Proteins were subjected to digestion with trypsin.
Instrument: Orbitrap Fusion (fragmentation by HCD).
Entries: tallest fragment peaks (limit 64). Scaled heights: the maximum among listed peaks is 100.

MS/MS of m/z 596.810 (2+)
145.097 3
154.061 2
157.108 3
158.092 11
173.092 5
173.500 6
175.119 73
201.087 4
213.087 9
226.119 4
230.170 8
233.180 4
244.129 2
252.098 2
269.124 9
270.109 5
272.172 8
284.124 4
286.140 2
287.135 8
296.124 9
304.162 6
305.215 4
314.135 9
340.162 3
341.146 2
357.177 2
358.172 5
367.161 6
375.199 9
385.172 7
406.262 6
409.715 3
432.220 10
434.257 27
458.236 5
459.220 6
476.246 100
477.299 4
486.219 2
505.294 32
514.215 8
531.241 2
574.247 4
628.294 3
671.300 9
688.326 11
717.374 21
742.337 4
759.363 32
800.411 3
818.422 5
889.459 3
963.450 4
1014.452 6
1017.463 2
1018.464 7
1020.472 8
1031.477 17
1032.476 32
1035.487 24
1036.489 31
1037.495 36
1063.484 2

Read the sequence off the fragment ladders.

The precursor's neutral mass is 1191.605 Da, given m/z 596.810 and charge 2+.

Reading the y ions from the C-terminus, with water plus a proton (19.018) as the start:
y1 175.119: +156.101 = R
y2 304.162: +129.043 = E
y3 375.199: +71.037 = A
y4 476.246: +101.047 = T
y6 688.326: +212.080 = a gap that could be D + P
y7 759.363: +71.037 = A
MH+ minus the last y ion: 433.25 = E with the terminal +304.21

b series | from N-terminus | start H+ (1.007):
b1 434.257: +433.250 = E with the terminal +304.21
b2 505.294: +71.037 = A
b4 717.374: +212.080 = a gap that could be D + P
b5 818.422: +101.048 = T
b6 889.459: +71.037 = A
Beyond the last b ion, up to the whole peptide (MH+, less water): 285.14 = a gap that could be E + R, or V + W

Together the steps give [+304.2071]-EA{212.080}TAER, with each open stretch written as its mass.

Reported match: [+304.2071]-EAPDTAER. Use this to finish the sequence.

212.080: PD, 212.080 by calculation
Whole peptide: calculated 1191.606 Da, measured 1191.605.

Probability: 99%
Annotation: internal TA-CO = 145.097; y1-H2O+ = 157.108; y1-NH3+ = 158.092; internal TA = 173.092; y1+ = 175.119; internal AE = 201.087; internal PD = 213.087; internal APD = 284.124; y2-NH3+ = 287.135; internal PDT-H2O = 296.124; y2+ = 304.162; intact tag = 305.215; internal PDT = 314.135; y3-NH3+ = 358.172; y3+ = 375.199; internal APDT = 385.172; a1+ = 406.262; b1+ = 434.257; y4-H2O+ = 458.236; y4-NH3+ = 459.220; y4+ = 476.246; a2+ = 477.299; b2+ = 505.294; internal PDTAE = 514.215; y5-NH3+ = 574.247; y6-NH3+ = 671.300; y6+ = 688.326; b4+ = 717.374; y7-NH3+ = 742.337; y7+ = 759.363; b5-H2O+ = 800.411; b5+ = 818.422; b6+ = 889.459